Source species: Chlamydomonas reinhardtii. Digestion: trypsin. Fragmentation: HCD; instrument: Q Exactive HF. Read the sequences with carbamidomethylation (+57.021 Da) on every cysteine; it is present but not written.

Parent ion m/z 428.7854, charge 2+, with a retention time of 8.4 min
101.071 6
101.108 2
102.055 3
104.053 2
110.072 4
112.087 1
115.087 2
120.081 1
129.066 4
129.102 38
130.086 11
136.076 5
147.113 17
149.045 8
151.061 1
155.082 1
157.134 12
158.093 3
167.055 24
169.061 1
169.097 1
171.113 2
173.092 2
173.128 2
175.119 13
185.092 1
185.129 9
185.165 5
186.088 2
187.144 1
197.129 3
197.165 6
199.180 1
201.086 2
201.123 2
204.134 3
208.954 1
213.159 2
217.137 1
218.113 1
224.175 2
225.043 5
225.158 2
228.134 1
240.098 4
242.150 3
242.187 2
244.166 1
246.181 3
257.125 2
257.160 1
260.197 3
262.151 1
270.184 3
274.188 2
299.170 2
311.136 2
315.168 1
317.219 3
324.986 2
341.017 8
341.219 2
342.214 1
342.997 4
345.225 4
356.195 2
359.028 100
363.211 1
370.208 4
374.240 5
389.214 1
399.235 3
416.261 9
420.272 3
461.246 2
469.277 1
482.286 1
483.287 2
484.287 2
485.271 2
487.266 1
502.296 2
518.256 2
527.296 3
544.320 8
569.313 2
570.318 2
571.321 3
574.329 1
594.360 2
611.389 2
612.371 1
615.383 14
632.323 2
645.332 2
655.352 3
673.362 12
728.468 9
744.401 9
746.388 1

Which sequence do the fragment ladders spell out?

The neutral mass of the precursor (m/z 428.7854, 2+) is 855.556 Da.

Take water plus a proton (19.018) as the start and read the y series from the C-terminus:
y1 147.113: +128.095 = K
y2 246.181: +99.068 = V
y3 317.219: +71.038 = A
y4 374.240: +57.021 = G
y5 502.296: +128.056 = Q
y6 615.383: +113.087 = L/I
y7 728.468: +113.085 = L/I
Between the last y ion and the whole peptide (MH+): 128.10 = K

Reading from the N-terminal end, the b series starts at a proton (1.007):
b2 242.187: +241.180 = perhaps K + L/I (order unknown)
b? 611.389: +369.202 = residues not identified by this step
Difference between MH+ less water and the last b ion: 227.16 = perhaps K + V (order unknown)

The peptide in the match is KLLQGAVK, at 855.554 Da by calculation. These steps cannot tell L from I.

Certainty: high
Annotation:
  101.071 imm. Q
  101.108 a1+
  129.102 y1-H2O+
  130.086 y1-NH3+
  147.113 y1+
  224.175 b2-H2O+
  225.158 b2-NH3+
  242.187 b2+
  246.181 y2+
  317.219 y3+
  374.240 y4+
  420.272 precursor-NH3++
  485.271 y5-NH3+
  502.296 y5+
  594.360 b6-NH3+
  611.389 b6+
  615.383 y6+
  728.468 y7+
Probably co-isolated: RLEQQLEGQGK (3+, m/z 429.23): y2+ 204.134, y4+ 389.214, b3+ 399.235, y5+ 518.256, b4+ 527.296, b5+ 655.352